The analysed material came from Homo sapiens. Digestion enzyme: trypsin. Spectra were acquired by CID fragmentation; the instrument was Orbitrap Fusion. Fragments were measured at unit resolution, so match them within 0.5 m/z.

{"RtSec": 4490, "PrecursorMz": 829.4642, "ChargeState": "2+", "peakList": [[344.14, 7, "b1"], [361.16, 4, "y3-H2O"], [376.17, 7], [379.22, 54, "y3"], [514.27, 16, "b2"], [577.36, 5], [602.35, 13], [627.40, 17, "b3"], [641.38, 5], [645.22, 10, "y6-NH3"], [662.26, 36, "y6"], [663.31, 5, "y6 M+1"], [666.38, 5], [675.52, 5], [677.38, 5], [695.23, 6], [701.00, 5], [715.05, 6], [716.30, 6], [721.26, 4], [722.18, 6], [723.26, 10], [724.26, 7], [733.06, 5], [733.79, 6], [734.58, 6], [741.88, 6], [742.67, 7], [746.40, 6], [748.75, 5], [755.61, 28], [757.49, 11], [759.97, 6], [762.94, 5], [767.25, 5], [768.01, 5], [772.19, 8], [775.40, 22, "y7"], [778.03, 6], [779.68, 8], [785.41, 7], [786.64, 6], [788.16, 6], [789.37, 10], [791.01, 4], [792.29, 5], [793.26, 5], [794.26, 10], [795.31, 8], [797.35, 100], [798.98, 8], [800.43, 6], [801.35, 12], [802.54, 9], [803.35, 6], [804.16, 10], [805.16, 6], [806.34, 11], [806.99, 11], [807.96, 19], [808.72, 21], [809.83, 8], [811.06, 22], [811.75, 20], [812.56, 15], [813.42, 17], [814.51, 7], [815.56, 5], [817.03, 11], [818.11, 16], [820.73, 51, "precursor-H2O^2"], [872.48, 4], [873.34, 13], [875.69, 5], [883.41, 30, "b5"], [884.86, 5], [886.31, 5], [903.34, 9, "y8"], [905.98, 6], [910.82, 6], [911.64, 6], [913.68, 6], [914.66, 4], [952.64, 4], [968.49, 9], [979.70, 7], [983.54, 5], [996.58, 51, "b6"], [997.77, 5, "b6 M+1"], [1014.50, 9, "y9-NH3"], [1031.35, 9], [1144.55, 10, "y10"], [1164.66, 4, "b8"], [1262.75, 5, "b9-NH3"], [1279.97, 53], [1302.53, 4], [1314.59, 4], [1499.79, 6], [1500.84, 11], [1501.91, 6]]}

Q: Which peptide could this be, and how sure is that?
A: (+229.16)-NK(+42.01)LQQLPADFGR
Reliability: very strong

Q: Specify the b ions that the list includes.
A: b1, b2, b3, b5, b6 and b8.

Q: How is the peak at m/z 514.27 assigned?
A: What appears at m/z 514.27 is b2, namely the first 2 residues (NK), charge 1+.

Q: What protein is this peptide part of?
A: Leucine-rich repeat-containing protein 59 (LRRC59, Q96AG4), residues 72 to 83.

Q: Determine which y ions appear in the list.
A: y3, y6, y7, y8 and y10.